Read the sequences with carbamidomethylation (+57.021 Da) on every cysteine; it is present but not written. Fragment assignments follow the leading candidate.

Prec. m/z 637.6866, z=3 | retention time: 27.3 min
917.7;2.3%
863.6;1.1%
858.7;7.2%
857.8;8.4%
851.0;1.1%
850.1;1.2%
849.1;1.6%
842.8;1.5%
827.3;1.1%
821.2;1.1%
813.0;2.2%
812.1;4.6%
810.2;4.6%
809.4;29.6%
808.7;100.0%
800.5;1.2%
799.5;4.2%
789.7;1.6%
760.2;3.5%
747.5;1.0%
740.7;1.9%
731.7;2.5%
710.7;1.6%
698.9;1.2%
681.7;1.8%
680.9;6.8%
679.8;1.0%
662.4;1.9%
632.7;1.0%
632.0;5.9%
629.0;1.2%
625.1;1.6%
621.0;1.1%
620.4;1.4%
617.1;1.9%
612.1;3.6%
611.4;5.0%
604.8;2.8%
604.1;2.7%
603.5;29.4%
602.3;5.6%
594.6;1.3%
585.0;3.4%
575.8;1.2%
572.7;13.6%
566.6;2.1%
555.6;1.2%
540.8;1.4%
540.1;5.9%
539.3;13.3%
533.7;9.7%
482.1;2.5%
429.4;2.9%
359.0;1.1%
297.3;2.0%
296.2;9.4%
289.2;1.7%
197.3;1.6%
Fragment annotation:
y7^2+: 429.4
y12^2+: 680.9
y15^2+: 808.7
y15^3+: 539.3
y16^2+: 857.8
y16^3+: 572.7
y17^3+: 604.8
b3: 296.2
b10: 917.7
b16^2+: 812.1
y15-H2O^2+: 799.5
y15-H2O^3+ or y15-NH3^3+: 533.7
Peptide: VPVPGTPLGVHPQITENR
Confidence: confident, 99%
Formula: C85H139N25O25; Calculated mass: 1910.0374 Da; Precursor mass error: +0.3 ppm; Matched intensity: 53%; Backbone bonds with an ion: 7 of 17; Residues whose order the peaks leave open: P4-T6, P7-V10, P12-E16, N17-R18

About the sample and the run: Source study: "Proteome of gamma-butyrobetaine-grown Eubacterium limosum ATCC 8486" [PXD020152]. Source species: Eubacterium limosum. Sample conditions: strain: ATCC 8486; genome: CP019962.1; material: cells; treatment: gamma-butyrobetaine as growth substrate; dose: 50 mM; medium: defined anaerobic low salt medium. Proteolysis: trypsin. Data acquired on Orbitrap Fusion. Fragments were measured at unit resolution, so match them within 0.5 m/z.